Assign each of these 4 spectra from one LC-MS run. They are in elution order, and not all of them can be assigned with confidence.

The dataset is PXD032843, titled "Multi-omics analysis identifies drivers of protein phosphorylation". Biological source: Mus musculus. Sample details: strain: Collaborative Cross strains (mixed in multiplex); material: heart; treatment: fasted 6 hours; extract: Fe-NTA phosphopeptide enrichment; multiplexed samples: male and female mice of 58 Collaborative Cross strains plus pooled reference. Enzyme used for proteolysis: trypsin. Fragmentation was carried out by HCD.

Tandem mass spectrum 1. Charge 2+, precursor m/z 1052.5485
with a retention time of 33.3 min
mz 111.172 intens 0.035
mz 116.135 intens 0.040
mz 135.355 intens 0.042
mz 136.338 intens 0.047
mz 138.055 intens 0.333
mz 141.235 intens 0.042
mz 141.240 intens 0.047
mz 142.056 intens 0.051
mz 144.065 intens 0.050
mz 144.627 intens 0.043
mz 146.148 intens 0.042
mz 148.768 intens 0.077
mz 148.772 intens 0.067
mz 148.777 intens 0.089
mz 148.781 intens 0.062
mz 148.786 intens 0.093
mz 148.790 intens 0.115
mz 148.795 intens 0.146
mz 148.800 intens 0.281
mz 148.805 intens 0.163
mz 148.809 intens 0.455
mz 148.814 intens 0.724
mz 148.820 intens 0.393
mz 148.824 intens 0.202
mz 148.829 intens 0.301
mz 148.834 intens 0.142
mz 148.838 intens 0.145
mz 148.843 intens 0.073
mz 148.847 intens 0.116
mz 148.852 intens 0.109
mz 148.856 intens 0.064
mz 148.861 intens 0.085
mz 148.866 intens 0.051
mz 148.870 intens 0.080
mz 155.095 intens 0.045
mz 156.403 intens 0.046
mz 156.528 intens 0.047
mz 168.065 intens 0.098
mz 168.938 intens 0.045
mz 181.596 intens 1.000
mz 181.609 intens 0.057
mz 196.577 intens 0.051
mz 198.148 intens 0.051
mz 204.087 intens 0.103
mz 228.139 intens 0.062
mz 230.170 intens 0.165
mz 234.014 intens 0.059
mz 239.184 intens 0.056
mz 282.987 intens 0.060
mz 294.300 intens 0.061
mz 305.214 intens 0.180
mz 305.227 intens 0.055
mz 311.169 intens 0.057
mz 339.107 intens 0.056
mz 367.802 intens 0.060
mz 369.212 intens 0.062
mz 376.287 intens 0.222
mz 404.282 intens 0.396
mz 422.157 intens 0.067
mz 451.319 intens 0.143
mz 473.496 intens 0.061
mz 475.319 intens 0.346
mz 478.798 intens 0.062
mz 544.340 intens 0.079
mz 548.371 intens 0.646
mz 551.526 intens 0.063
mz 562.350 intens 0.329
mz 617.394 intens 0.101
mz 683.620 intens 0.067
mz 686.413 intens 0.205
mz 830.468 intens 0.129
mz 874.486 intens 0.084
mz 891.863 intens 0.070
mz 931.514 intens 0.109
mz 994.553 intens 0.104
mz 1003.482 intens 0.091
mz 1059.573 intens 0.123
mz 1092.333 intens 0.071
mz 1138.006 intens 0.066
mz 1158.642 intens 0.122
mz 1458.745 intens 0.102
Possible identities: {"(+304.21)-VASPSQGQVGSSS(+79.97)PK(+304.21)": "90%"}
Theoretical neutral mass: 2103.0858 Da
Peak labels: cleaved tag (305.214), a1 (376.287), b1 (404.282), y1 (451.319), b2 (475.319), b3-H2O (544.340), y2 (548.371), b3 (562.350), y3-H3PO4 (617.394), b6 (874.486), b7 (931.514), b8 (1059.573), b9 (1158.642), b13-H3PO4 (1458.745)

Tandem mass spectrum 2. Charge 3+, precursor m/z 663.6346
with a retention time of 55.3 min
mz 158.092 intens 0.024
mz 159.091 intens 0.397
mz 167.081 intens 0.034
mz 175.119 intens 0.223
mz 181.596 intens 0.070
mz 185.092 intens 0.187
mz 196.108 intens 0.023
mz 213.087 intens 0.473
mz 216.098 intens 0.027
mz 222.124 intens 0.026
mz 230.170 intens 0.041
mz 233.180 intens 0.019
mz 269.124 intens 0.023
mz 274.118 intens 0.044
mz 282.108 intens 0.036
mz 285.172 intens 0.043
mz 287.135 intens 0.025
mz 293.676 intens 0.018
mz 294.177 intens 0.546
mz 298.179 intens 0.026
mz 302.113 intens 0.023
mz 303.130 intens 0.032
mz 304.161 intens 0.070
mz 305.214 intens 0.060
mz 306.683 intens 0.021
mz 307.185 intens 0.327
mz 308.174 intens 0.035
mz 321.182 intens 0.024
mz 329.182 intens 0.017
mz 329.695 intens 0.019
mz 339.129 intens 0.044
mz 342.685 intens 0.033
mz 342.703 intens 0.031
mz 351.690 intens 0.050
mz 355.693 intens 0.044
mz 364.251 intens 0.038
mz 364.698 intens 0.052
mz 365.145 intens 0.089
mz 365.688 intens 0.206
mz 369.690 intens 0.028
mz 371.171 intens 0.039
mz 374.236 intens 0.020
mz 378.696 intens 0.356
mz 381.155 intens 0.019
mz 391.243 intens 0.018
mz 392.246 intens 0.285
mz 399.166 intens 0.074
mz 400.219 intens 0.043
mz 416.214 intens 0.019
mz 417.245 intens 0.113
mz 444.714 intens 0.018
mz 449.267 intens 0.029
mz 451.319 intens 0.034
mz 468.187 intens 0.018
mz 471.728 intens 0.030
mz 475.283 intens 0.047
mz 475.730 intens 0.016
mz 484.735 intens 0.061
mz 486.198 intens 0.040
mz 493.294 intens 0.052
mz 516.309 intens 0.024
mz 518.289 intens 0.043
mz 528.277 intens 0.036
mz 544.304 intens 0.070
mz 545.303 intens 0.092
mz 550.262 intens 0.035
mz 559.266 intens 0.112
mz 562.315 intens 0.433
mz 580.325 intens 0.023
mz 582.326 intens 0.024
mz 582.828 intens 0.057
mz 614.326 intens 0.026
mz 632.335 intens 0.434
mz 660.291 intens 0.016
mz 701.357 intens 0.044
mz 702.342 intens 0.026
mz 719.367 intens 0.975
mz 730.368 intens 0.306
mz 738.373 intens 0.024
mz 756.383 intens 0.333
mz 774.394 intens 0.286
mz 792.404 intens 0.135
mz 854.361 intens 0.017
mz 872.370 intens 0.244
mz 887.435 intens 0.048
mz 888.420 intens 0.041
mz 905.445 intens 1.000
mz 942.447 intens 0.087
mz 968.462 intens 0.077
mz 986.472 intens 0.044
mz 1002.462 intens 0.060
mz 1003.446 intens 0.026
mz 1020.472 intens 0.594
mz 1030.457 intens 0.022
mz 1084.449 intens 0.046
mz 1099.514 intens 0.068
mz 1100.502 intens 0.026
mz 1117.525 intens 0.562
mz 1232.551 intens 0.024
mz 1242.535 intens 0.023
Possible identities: {"(+304.21)-STS(+79.97)PDPDWSSQLER": "99%"}
Theoretical neutral mass: 1987.8849 Da | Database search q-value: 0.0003
Peak labels: y1-NH3 (158.092), W immonium (159.091), y1 (175.119), PD-CO internal (185.092), PD internal (213.087), SQ internal (216.098), WS internal (274.118), y2-NH3 (287.135), DW internal (302.113), SSQ internal (303.130), y2 (304.161), cleaved tag (305.214), SQL internal (329.182), a1 (364.251), b1 (392.246), PDW internal (399.166), y3-NH3 (400.219), SSQL internal (416.214), y3 (417.245), y7-NH3(2+) (444.714), b2-H2O (475.283), PDWS internal (486.198), b2 (493.294), y4-NH3 (528.277), y4 (545.303), y9-H2O(2+) (550.262), y9(2+) (559.266), b3-H3PO4 (562.315), y5-H2O (614.326), y5 (632.335), b3 (660.291), y6-H2O (701.357), y6-NH3 (702.342), y6 (719.367), b5-H3PO4 (774.394), b5-H2O (854.361), b5 (872.370), y7-H2O (887.435), y7-NH3 (888.420), y7 (905.445), b7-H3PO4 (986.472), y8-H2O (1002.462), y8-NH3 (1003.446), y8 (1020.472), b7 (1084.449), y9-H2O (1099.514), y9-NH3 (1100.502), y9 (1117.525), y10 (1232.551)

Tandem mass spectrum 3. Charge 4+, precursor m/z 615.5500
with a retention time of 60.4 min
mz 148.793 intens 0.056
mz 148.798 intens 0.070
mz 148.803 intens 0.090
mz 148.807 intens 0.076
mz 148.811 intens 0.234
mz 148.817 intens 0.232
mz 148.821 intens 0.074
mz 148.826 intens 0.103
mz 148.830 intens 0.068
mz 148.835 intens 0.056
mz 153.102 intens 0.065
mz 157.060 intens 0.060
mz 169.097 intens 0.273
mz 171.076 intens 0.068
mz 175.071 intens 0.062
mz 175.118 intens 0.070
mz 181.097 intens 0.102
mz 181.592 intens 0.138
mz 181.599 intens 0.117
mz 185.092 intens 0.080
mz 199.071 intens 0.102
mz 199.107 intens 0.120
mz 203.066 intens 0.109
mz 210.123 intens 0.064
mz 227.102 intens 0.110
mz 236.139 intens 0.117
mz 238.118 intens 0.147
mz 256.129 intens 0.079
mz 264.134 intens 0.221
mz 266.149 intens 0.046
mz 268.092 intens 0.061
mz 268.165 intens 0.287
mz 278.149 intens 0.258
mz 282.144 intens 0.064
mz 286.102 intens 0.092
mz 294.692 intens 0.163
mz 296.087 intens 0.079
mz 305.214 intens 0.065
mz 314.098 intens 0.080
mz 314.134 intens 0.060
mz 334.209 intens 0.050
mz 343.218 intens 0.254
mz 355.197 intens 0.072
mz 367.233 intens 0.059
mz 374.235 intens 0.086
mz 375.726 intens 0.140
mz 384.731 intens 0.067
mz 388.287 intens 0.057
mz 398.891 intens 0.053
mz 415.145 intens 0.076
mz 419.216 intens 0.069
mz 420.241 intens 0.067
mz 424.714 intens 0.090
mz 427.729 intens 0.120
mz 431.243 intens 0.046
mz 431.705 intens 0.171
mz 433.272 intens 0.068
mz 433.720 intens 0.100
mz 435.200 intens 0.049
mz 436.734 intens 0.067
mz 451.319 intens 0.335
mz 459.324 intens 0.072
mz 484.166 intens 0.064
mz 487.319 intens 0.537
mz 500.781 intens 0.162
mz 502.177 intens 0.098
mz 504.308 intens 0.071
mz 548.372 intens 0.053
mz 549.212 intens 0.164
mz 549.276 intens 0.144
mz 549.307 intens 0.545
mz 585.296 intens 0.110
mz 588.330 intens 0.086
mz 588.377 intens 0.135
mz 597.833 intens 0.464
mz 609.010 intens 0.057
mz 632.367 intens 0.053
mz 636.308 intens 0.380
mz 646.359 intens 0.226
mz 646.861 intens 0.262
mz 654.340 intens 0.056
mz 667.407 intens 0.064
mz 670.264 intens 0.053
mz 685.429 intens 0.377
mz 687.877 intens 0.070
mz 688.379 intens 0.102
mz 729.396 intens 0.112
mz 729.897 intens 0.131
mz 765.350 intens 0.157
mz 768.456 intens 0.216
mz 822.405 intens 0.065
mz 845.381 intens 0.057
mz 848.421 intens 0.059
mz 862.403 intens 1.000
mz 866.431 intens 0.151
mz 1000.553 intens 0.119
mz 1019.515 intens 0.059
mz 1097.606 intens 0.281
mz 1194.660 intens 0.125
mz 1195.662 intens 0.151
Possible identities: {"(+42.01)-SSDTSPAVVTT(+79.97)PPPPSMPHK(+304.21)": "35%", "(+42.01)-SS(+79.97)DTSPAVVTTPPPPSMPHK(+304.21)": "20%", "(+42.01)-S(+79.97)SDTSPAVVTTPPPPSMPHK(+304.21)": "20%", "(+42.01)-SSDTS(+79.97)PAVVTTPPPPSMPHK(+304.21)": "15%"}
These differ only in where the modification sits.
Peak labels, taking the likeliest candidate: b2-H2O (199.071), SPA-H2O internal (238.118), SPA internal (256.129), PPS-H2O internal (264.134), PAV internal (268.165), PPS internal (282.144), y2(2+) (294.692), cleaved tag (305.214), b3-H2O (314.098), y3(2+) (343.218), SPAV internal (355.197), PAVV internal (367.233), y8(3+) (398.891), b4-H2O (415.145), y9(3+) (431.243), y1 (451.319), y6(2+) (500.781), b5-H2O (502.177), y7(2+) (549.307), y2 (588.377), y8(2+) (597.833), y9(2+) (646.359), y9(2+) iso1 (646.861), b7-H2O (670.264), y3 (685.429), y10-H3PO4(2+) (687.877), y10-H3PO4(2+) iso1 (688.379), y6 (1000.553), y7 (1097.606), y8 (1194.660), y8 iso1 (1195.662)

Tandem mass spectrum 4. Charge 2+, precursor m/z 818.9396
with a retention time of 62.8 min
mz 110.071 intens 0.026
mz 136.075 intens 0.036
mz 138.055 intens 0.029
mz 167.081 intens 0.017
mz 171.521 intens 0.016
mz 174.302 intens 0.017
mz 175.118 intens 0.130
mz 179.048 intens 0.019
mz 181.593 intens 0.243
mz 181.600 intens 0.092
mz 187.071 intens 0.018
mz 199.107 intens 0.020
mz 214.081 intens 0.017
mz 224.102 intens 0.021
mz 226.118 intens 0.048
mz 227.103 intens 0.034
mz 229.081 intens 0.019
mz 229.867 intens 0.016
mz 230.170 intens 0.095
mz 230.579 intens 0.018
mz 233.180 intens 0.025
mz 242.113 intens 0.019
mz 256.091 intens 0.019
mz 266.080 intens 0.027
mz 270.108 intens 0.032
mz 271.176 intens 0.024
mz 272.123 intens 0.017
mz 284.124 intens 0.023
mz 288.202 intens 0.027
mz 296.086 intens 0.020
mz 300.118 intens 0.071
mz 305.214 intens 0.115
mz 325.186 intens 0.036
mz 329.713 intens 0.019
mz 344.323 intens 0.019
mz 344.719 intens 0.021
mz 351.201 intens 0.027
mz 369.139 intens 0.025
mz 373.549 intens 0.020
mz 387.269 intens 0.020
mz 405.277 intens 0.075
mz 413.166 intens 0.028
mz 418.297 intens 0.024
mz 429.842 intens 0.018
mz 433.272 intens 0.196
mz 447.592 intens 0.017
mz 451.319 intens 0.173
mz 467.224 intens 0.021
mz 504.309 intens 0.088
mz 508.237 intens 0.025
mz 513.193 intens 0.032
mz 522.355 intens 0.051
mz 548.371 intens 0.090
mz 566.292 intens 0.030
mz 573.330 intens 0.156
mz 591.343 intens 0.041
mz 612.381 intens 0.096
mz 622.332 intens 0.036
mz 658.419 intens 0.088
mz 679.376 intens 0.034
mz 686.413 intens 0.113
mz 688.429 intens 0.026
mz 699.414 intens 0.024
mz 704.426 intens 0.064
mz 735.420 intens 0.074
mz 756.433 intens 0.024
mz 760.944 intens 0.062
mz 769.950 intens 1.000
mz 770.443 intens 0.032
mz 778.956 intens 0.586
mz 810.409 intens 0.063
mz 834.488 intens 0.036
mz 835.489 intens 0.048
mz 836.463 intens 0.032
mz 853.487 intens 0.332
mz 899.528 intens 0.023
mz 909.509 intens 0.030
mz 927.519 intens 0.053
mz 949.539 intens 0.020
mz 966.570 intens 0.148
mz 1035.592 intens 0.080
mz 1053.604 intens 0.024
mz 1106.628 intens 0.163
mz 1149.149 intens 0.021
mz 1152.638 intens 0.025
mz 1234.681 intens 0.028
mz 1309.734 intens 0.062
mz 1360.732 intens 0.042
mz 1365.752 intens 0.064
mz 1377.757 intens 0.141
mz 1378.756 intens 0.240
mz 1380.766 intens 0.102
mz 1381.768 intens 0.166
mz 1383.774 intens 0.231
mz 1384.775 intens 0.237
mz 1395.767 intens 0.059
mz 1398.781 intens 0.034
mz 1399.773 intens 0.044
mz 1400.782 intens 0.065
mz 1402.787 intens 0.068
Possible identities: {"(+304.21)-QAS(+79.97)LPGSPQVLR": "99%"}
Theoretical neutral mass: 1635.8670 Da | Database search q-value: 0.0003
Peak labels: y1 (175.118), PGS-H2O internal (224.102), PGS internal (242.113), y2-NH3 (271.176), y2 (288.202), cleaved tag (305.214), PQV internal (325.186), y3 (387.269), a1 (405.277), b1 (433.272), PGSPQ internal (467.224), b2 (504.309), PGSPQV internal (566.292), b3-H3PO4 (573.330), y5 (612.381), b4-H3PO4 (686.413), y6 (699.414), y7 (756.433), precursor-H3PO4(2+) (769.950), y8-NH3 (836.463), y8 (853.487), b7-H3PO4 (927.519), y9-NH3 (949.539), y9 (966.570), y10-H3PO4 (1035.592), y11-H3PO4 (1106.628), b9-H3PO4 (1152.638)